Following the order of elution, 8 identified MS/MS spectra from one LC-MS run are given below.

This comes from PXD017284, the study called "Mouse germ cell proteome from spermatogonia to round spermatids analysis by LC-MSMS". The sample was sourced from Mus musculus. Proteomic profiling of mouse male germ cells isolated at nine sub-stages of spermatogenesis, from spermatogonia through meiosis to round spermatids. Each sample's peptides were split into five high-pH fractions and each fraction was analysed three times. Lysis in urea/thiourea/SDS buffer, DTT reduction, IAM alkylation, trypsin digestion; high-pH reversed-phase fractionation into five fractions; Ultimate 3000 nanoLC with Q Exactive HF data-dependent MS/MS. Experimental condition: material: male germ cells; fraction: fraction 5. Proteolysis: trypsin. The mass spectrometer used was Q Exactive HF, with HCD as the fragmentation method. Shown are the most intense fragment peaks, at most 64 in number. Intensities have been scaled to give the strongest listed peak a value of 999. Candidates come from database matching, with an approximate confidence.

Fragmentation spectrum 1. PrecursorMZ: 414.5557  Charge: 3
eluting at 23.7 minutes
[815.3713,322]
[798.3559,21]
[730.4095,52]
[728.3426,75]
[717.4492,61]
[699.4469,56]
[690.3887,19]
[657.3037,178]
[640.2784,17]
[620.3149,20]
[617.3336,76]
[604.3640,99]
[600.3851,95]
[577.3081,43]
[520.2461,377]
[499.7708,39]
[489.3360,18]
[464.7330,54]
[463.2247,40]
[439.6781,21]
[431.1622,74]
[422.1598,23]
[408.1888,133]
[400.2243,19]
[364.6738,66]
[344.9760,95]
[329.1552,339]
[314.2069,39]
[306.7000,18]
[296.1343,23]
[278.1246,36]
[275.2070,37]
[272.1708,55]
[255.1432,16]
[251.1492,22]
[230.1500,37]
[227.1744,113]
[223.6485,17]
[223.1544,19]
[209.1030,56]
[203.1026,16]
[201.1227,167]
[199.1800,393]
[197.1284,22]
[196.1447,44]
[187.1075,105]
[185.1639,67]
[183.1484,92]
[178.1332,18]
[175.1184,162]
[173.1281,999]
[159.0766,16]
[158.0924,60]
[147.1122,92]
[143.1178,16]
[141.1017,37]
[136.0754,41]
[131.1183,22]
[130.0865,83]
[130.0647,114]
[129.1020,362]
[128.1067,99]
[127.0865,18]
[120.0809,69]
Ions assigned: 175.1184 -> y1 +R; 463.2247 -> y4 +NSS; 520.2461 -> y5 +G; 657.3037 -> y6 +H; 329.1552 -> y6^2; 728.3426 -> y7 +A; 364.6738 -> y7^2; 815.3713 -> y8 +S; 408.1888 -> y8^2; 464.7330 -> y9^2 +I; 201.1227 -> b2 +SI; 314.2069 -> b3 +L; 158.0924 -> y1-17; 640.2784 -> y6-17; 173.1281 -> a2; 159.0766 -> int. SA; 199.1800 -> int. IL-28; 209.1030 -> int. AH; 227.1744 -> int. IL; 278.1246 -> int. SAH-18; 296.1343 -> int. SAH
Putative peptide: SILISAHGNSSR (99%)
Error: -5.7 ppm
Matched intensity: 61%
Organism: Mus musculus
Order taken from the database: S1-I2, N9-S11

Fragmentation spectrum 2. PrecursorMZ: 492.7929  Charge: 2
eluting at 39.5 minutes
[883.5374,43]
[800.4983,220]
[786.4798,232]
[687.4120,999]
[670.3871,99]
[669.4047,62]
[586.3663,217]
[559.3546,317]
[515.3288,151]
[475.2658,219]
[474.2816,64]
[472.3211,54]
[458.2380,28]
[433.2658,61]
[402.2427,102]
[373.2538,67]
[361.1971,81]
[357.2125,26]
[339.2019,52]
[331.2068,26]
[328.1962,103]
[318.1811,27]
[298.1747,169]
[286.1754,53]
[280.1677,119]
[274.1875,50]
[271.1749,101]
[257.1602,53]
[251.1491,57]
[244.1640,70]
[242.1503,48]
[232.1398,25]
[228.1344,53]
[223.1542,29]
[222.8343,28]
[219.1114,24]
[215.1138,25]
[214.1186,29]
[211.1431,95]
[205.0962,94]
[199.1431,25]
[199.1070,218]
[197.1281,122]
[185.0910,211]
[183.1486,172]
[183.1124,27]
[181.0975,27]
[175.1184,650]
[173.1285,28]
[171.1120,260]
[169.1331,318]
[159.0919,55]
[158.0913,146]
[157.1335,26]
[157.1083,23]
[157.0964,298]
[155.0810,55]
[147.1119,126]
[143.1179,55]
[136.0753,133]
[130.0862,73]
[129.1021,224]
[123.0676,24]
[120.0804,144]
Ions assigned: 175.1184 -> y1 +R; 232.1398 -> y2 +G; 331.2068 -> y3 +V; 402.2427 -> y4 +A; 515.3288 -> y5 +L; 586.3663 -> y6 +A; 687.4120 -> y7 +T; 786.4798 -> y8 +V; 883.5374 -> y9 +P; 199.1070 -> b2 +TP; 298.1747 -> b3 +V; 157.1083 -> y1-18; 158.0913 -> y1-17; 215.1138 -> y2-17; 669.4047 -> y7-18; 670.3871 -> y7-17; 433.2658 -> y9-18^2; 181.0975 -> b2-18; 280.1677 -> b3-18; 171.1120 -> a2; 129.1021 -> int. VG-28; 157.0964 -> int. VG; 169.1331 -> int. PV-28; 197.1281 -> int. PV; 228.1344 -> int. AVG; 286.1754 -> int. TAL; 357.2125 -> int. TALA
Putative peptide: TPVTALAVGR (99%)
Error: -5.2 ppm
Matched intensity: 61%
Organism: Mus musculus
Order taken from the database: none

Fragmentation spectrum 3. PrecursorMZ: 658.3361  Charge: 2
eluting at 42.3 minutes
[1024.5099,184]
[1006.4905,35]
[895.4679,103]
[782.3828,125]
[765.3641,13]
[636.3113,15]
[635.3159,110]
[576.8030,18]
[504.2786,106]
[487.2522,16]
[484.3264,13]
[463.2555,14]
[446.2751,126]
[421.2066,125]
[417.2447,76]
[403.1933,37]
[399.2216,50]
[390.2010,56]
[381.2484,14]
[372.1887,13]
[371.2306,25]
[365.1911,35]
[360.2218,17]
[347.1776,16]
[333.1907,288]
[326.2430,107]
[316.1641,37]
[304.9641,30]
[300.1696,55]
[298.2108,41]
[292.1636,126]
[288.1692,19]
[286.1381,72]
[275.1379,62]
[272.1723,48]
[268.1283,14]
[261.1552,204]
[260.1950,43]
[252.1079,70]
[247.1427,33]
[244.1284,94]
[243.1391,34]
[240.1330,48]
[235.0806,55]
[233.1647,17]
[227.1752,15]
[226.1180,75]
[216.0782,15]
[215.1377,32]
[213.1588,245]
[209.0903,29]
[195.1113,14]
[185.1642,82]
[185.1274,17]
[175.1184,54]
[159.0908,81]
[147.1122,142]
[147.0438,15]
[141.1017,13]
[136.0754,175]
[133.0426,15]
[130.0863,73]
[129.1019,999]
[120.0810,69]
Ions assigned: 147.1122 -> y1 +K; 261.1552 -> y2 +N; 360.2218 -> y3 +V; 417.2447 -> y4 +G; 504.2786 -> y5 +S; 635.3159 -> y6 +M; 782.3828 -> y7 +F; 895.4679 -> y8 +L; 1024.5099 -> y9 +E; 576.8030 -> y10^2 +K; 292.1636 -> b2 +YK; 421.2066 -> b3 +E; 129.1019 -> y1-18; 130.0863 -> y1-17; 244.1284 -> y2-17; 487.2522 -> y5-17; 765.3641 -> y7-17; 1006.4905 -> y9-18; 275.1379 -> b2-17; 403.1933 -> b3-18; 371.2306 -> int. KEL; 372.1887 -> int. ELF-18; 390.2010 -> int. ELF; 120.0810 -> immonium F; 136.0754 -> immonium Y
Putative peptide: YKELFMSGVNK (99%)
Error: -5.0 ppm
Matched intensity: 60%
Organism: Mus musculus
Order taken from the database: none

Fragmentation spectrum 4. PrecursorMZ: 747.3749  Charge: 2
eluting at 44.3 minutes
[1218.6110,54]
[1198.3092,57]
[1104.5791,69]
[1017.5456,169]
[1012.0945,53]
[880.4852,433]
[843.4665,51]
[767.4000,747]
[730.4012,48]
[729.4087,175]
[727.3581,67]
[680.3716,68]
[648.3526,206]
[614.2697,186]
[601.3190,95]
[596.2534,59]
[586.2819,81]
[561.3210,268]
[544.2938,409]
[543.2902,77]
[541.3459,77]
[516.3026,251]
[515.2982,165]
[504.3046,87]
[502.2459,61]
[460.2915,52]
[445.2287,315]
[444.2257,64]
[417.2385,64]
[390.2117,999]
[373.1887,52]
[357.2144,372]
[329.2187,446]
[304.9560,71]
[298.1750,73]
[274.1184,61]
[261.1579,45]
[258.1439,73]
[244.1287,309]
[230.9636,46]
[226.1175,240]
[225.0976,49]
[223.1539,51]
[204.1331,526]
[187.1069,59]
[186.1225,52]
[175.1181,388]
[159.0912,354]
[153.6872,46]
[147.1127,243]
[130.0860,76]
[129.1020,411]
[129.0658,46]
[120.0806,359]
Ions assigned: 175.1181 -> y1 +R; 460.2915 -> y4 +ATL; 680.3716 -> y6 +GY; 767.4000 -> y7 +S; 880.4852 -> y8 +I; 1017.5456 -> y9 +H; 1104.5791 -> y10 +S; 1218.6110 -> y12 +GG; 129.0658 -> b2 +AG; 614.2697 -> b7; 727.3581 -> b8 +I; 596.2534 -> b7-18; 258.1439 -> int. ISG; 120.0806 -> immonium F
Putative peptide: AGFGGSHISGYATLR (99%)
Error: -4.7 ppm
Matched intensity: 28%
Organism: Mus musculus
Order taken from the database: A1-G2, G10-Y11, A12-L14

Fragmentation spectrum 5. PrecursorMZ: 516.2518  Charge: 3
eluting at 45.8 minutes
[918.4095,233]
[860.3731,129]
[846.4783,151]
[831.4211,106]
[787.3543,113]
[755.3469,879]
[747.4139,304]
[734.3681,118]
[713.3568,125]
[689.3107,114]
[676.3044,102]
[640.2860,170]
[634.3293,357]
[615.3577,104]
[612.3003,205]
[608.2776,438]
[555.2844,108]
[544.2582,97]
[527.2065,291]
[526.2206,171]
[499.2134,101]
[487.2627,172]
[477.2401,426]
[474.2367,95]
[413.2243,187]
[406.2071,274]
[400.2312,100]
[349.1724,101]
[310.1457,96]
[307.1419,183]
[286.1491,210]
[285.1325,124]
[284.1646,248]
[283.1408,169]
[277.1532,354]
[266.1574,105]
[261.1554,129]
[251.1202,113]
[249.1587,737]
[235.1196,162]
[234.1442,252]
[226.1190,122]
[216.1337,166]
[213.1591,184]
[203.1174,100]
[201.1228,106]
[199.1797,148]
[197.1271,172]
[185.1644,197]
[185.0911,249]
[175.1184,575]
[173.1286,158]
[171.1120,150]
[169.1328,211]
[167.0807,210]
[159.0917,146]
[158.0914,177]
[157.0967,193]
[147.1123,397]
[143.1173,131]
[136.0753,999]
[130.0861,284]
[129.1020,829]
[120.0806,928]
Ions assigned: 147.1123 -> y1 +K; 261.1554 -> y3 +GG; 310.1457 -> y6^2 +PNM(+15.99); 676.3044 -> y7 +G; 129.1020 -> y1-18; 130.0861 -> y1-17; 555.2844 -> y6-64; 713.3568 -> y8-64; 526.2206 -> b4-18; 527.2065 -> b4-17; 640.2860 -> b5-17; 120.0806 -> immonium F
Putative peptide: QMFHIITGPNM(+15.99)GGK (90%)
Error: -6.2 ppm
Matched intensity: 23%
Organism: Mus musculus
Order taken from the database: Q1-T7, P9-M11

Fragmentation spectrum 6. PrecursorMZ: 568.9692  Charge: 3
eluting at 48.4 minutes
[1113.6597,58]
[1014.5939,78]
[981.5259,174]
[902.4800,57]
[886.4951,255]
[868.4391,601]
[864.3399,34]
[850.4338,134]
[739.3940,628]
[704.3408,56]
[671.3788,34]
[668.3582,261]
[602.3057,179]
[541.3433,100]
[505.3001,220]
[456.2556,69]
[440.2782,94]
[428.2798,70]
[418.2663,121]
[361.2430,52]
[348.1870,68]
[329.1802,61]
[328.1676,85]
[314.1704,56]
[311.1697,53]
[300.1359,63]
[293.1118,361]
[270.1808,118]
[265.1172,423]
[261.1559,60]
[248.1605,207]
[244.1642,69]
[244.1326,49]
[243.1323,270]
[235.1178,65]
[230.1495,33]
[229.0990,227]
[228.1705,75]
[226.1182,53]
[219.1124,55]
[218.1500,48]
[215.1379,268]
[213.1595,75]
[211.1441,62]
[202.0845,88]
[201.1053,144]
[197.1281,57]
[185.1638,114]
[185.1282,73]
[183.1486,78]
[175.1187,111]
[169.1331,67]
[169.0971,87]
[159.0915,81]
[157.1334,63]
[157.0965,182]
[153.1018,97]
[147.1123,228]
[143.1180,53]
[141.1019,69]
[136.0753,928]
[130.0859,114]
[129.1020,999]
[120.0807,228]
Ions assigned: 147.1123 -> y1 +K; 261.1559 -> y2 +N; 348.1870 -> y3 +S; 886.4951 -> y8; 1014.5939 -> y9 +K; 1113.6597 -> y10 +V; 671.3788 -> y12^2 +PM; 293.1118 -> b2 +YE; 129.1020 -> y1-18; 130.0859 -> y1-17; 265.1172 -> a2; 300.1359 -> int. APM; 311.1697 -> int. LNT-18; 328.1676 -> int. PMV; 329.1802 -> int. LNT; 136.0753 -> immonium Y
Putative peptide: YEAPMVKPLNTLSNK (99%)
Error: -3.4 ppm
Matched intensity: 39%
Organism: Mus musculus
Order taken from the database: Y1-E2, P4-M5, P8-L12

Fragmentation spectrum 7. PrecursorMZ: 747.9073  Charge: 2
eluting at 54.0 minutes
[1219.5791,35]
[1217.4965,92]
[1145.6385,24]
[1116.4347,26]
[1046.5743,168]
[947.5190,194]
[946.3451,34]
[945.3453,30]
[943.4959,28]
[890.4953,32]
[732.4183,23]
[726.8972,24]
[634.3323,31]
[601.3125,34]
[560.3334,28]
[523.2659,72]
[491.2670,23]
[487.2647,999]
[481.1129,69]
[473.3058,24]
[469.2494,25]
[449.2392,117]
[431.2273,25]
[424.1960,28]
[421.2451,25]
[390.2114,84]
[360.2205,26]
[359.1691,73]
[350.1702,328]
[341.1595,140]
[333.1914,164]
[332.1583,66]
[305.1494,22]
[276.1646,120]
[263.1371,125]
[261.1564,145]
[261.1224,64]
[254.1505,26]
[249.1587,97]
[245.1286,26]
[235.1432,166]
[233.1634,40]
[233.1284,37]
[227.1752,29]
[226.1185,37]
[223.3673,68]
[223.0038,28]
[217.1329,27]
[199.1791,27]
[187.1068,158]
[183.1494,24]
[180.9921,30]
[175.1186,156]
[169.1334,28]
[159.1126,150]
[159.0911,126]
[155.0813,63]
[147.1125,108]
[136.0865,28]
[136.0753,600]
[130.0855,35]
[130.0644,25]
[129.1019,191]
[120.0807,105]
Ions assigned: 147.1125 -> y1 +K; 261.1564 -> y2 +N; 360.2205 -> y3 +V; 473.3058 -> y4 +L; 560.3334 -> y5 +S; 732.4183 -> y7 +TA; 890.4953 -> y9 +SA; 947.5190 -> y10 +G; 1046.5743 -> y11 +V; 1145.6385 -> y12 +V; 187.1068 -> b2 +SV; 350.1702 -> b3 +Y; 449.2392 -> b4 +V; 129.1019 -> y1-18; 130.0855 -> y1-17; 332.1583 -> b3-18; 431.2273 -> b4-18; 159.1126 -> a2; 421.2451 -> a4; 136.0753 -> immonium Y
Putative peptide: SVYVVGSATASLVNK (99%)
Error: -6.0 ppm
Matched intensity: 41%
Organism: Mus musculus
Order taken from the database: S1-V2, S7-A8, T9-A10

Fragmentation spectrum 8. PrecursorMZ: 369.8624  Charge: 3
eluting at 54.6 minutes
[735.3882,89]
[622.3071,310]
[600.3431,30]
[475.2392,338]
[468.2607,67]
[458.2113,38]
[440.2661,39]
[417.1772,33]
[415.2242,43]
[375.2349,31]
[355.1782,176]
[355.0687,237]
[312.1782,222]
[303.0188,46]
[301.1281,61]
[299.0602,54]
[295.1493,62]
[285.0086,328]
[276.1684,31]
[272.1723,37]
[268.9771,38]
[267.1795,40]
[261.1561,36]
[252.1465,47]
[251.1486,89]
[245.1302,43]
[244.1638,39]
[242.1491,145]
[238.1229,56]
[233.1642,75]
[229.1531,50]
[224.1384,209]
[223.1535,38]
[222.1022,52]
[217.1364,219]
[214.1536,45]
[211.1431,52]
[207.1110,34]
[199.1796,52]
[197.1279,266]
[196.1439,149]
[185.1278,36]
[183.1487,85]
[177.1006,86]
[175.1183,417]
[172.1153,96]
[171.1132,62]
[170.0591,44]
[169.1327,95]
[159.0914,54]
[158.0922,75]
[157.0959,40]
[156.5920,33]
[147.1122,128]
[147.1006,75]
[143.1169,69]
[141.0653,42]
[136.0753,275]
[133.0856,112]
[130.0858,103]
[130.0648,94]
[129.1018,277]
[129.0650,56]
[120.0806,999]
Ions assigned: 175.1183 -> y1 +R; 312.1782 -> y2 +H; 156.5920 -> y2^2; 475.2392 -> y3 +Y; 238.1229 -> y3^2; 622.3071 -> y4 +F; 735.3882 -> y5 +L; 242.1491 -> b2 +QL; 158.0922 -> y1-17; 295.1493 -> y2-17; 458.2113 -> y3-17; 224.1384 -> b2-18; 355.1782 -> b3-18; 468.2607 -> b4-18; 214.1536 -> a2; 217.1364 -> int. LM-28; 245.1302 -> int. LM; 301.1281 -> int. YH; 120.0806 -> immonium F; 136.0753 -> immonium Y
Putative peptide: QLMLFYHR (99%)
Error: -3.7 ppm
Matched intensity: 52%
Organism: Mus musculus
Order taken from the database: Q1-L2